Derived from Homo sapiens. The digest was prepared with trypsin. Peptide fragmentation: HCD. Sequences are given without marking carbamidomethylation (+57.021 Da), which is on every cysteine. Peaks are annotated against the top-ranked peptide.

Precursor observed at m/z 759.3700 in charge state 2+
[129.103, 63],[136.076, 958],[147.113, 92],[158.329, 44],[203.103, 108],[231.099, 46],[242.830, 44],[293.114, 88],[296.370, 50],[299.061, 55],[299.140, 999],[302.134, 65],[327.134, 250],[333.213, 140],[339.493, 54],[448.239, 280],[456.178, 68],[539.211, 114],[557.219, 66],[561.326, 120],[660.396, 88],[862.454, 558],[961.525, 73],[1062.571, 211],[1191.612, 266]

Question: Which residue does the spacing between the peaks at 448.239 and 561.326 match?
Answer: For a gap of 113.087, the match is leucine or isoleucine (L/I), with residue mass 113.084.

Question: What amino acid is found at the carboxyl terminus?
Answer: K, that is, lysine.

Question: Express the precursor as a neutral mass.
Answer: 1516.725 Da. Working: subtract the proton mass 1.00728 from the m/z, then multiply by 2.

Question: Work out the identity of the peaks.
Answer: 147.113 y1, 333.213 y3, 448.239 y4, 561.326 y5, 660.396 y6, 862.454 y8, 961.525 y9, 1062.571 y10, 1191.612 y11, 327.134 b2, 456.178 b3, 557.219 b4, 129.103 y1-H2O, 539.211 b4-H2O, 299.140 a2, 203.103 internal-ET-CO, 231.099 internal-ET, 293.114 internal-YE, 302.134 internal-VSD, 136.076 immonium Y

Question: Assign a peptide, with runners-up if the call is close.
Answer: YYETVSDVLN[Deamidated]SVK
Match confidence: almost certain, 99%
Runners-up: -

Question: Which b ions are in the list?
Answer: b2, b3 and b4.